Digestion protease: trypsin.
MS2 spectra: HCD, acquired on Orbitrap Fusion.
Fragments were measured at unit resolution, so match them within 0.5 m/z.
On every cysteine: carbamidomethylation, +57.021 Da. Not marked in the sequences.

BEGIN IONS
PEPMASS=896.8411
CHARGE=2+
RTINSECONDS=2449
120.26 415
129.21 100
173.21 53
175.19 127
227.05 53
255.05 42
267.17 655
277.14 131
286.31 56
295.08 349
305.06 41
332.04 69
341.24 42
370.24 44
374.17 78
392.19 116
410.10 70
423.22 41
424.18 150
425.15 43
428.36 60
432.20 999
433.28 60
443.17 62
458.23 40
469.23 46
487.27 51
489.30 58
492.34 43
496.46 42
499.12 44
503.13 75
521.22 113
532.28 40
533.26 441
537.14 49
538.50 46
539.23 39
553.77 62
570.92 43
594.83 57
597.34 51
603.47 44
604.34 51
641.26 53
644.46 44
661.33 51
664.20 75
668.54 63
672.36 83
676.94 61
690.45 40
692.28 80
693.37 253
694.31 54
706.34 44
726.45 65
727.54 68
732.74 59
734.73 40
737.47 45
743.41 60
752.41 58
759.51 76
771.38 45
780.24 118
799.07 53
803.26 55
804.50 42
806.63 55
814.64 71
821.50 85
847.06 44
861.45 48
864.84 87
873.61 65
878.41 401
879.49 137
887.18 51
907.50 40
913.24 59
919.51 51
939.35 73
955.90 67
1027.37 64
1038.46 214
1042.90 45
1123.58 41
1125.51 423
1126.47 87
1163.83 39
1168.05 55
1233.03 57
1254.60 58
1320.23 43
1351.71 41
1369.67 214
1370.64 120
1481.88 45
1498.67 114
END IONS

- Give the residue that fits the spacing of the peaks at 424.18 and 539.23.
  A gap of 115.05 fits aspartate (D), residue mass 115.03.

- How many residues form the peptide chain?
  Its length is 14 residues.

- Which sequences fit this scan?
  1. FFEDESCGQCTPCR [very high, 99%]

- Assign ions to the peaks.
  175.19 [y1] | 267.17 [a2] | 277.14 [b2-H2O] | 295.08 [b2] | 424.18 [b3] | 425.15 [b3+i] | 432.20 [y3] | 433.28 [y3+i] | 521.22 [b4-H2O] | 533.26 [y4] | 539.23 [b4] | 693.37 [y5] | 694.31 [y5+i] | 737.47 [b6-H2O] | 821.50 [y6] | 861.45 [y7-NH3] | 878.41 [y7] | 879.49 [y7+i] | 1038.46 [y8] | 1125.51 [y9] | 1126.47 [y9+i] | 1254.60 [y10] | 1369.67 [y11] | 1370.64 [y11+i] | 1498.67 [y12]

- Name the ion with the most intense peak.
  The ion y3 accounts for m/z 432.20: the last 3 residues (PCR), charge 1+.

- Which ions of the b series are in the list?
  b2, b3 and b4.

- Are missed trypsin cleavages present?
  None were missed.